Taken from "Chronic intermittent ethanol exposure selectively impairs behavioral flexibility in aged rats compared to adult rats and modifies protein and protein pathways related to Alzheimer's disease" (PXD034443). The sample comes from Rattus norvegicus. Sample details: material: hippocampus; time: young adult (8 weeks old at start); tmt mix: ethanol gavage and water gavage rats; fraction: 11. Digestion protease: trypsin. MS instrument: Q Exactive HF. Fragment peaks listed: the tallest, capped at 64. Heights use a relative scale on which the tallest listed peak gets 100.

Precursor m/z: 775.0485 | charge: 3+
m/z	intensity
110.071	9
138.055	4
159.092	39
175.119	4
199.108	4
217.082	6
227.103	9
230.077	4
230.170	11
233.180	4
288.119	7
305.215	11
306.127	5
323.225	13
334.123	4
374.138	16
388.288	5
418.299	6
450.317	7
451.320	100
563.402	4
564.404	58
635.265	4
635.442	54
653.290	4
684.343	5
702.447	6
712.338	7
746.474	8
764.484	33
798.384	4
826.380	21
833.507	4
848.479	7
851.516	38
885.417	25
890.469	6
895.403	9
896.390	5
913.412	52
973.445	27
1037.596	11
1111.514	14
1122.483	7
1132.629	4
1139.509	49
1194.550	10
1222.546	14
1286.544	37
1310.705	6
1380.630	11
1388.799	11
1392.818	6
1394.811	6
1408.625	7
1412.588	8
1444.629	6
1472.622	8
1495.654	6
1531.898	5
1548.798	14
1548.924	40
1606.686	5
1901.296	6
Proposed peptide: DNTRPGANSPEM(ox)WSEAIK(tmtpro)
Confidence: 0.99
PTMs: oxidation on M12 and a TMTpro tag on K18
Monoisotopic mass: 2322.1235 Da
Error: +0.1 ppm
Share of listed intensity explained: 74%
Backbone bonds with an ion: 11 of 17
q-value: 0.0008
Protein: ATP-dependent RNA helicase DDX1 (Ddx1, Q641Y8)
Species: Rattus norvegicus
Residues the ladder does not order: D1-N2, T3-A7, P10-E11
Labelled peaks: y(1) 451.32 | y(2) 564.40 | y(3) 635.44 | b(9) 913.41 | b(11) 1139.51 | imm(W) 159.09 | y(5) 851.52 | b(12) 1286.54 | y(4) 764.48 | a(9) 885.42 | b(8) 826.38 | internal-PEM(ox) 374.14 | b(12)-CH4SO 1222.55 | a(11) 1111.51 | tag ion 305.22 | y(6) 1037.60 | b(9)-H2O 895.40 | internal-PE 227.10 | y(4)-H2O 746.47 | b(13) 1472.62 | b(7) 712.34 | b(13)-CH4SO 1408.63 | b(11)-NH3 1122.48 | internal-SEA 288.12 | internal-SE 217.08 | b(14)-CH4SO 1495.65 | a(13) 1444.63 | internal-M(ox)W-CO 306.13 | a(7) 684.34 | b(9)-NH3 896.39 | b(2) 230.08 | b(12)-NH3^2 635.27 | y(5)-H2O 833.51 | a(8) 798.38 | internal-M(ox)W 334.12 | internal-PE-CO 199.11